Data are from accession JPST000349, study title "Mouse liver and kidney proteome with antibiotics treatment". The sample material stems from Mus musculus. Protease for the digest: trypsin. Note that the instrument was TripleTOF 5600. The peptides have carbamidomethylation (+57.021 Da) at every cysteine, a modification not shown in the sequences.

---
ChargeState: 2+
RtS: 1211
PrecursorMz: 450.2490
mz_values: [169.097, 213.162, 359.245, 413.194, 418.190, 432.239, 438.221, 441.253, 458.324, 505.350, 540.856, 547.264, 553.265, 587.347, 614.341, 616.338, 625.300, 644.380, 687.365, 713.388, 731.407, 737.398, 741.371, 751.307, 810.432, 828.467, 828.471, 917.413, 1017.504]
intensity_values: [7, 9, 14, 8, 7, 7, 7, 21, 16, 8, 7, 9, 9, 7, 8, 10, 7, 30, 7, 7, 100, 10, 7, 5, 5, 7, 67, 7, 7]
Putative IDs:
* APSGEVAIR 0.99
PTMs: none | Elemental formula: C38H66N12O13 | Calculated monoisotopic mass: 898.4872 Da | Backbone bonds with an ion: 5 of 8 | Source protein: Copine-3 (Cpne3, Q8BT60) | Species: Mus musculus
Peaks accounted for: 731.41 (y7) | 644.38 (y6) | 441.25 (p-H2O++) | 359.25 (y3) | 828.47 (y8) | 169.10 (b2) | 587.35 (y5) | 713.39 (y7-H2O) | 810.43 (y8-H2O)